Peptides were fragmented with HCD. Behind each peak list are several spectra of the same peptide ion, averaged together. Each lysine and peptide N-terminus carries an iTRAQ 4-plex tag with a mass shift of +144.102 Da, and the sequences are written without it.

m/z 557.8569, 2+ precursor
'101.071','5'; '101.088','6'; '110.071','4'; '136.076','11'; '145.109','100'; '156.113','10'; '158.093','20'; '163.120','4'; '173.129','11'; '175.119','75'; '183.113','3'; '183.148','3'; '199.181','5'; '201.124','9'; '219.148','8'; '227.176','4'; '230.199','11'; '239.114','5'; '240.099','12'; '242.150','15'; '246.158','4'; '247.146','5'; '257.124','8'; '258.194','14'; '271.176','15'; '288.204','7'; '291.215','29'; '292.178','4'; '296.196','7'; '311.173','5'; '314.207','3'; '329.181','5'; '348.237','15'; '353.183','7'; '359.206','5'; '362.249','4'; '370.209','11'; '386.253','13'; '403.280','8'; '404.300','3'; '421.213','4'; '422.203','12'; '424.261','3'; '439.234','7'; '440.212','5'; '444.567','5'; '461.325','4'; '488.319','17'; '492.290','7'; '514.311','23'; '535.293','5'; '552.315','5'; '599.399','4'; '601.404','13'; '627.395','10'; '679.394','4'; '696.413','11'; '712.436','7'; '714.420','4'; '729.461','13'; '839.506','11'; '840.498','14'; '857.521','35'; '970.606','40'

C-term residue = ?
R (arginine).

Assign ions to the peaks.
ion	m/z
y1	175.119
y2	288.204
y4	488.319
y5	601.404
y6	729.461
y7	857.521
b1	258.194
b2	386.253
b3	514.311
b4	627.395
y1-17	158.093
y2-17	271.176
y6-17	712.436
y7-18	839.506
y7-17	840.498
b5-18	696.413
a1	230.199
a4	599.399
LS-28 internal	173.129
LS-18 internal	183.113
LL-28 internal	199.181
LS internal	201.124
LL internal	227.176
QL internal	242.150
QQ internal	257.124
LSL-18 internal	296.196
QLS-18 internal	311.173
LSL internal	314.207
QLS internal	329.181
QQL internal	370.209
Imm-Q	101.071
tag ion	145.109

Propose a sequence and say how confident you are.
  IQQLSLLR, probability 0.99

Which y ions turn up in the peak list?
y1, y2, y4, y5, y6 and y7.

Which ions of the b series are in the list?
b1, b2, b3 and b4.